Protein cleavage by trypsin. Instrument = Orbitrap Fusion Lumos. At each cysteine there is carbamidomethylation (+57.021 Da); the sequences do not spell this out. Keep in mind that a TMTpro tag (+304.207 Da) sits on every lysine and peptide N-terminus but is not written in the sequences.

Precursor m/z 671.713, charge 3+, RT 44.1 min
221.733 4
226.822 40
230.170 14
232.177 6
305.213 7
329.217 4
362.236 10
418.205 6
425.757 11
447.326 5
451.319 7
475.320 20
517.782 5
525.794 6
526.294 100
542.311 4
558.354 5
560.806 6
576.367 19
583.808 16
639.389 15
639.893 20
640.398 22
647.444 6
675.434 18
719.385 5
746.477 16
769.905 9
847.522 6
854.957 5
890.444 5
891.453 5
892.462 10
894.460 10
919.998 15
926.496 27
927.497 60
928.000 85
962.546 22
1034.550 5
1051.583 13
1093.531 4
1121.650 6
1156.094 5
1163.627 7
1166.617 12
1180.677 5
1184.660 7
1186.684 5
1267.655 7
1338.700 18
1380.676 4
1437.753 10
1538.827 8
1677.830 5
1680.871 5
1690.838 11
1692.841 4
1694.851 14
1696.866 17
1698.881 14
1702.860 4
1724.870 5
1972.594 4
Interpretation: GITVATN[+0.9840]SNKNER (very strong)
Modifications: deamidation on N7
Backbone bonds with an ion: 10 of 12
From protein: Lipoprotein (Bd0735, Q6MPV5)
Organism: Bdellovibrio bacteriovorus
Neutral mass: 2012.117 Da
Fragment ions:
  305.21 whole tag
  362.24 b1
  418.21 y3
  425.76 y4^2
  447.33 a2
  475.32 b2
  517.78 y6-17^2
  526.29 y6^2
  558.35 b3-18
  576.37 b3
  583.81 y7^2
  647.44 a4
  675.43 b4
  719.39 y10^2
  746.48 b5
  769.91 y11^2
  847.52 b6
  920.00 b12^2
  962.55 b7
  1034.55 y6-17
  1051.58 y6
  1163.63 b9
  1166.62 y7
  1267.66 y8
  1338.70 y9
  1437.75 y10
  1538.83 y11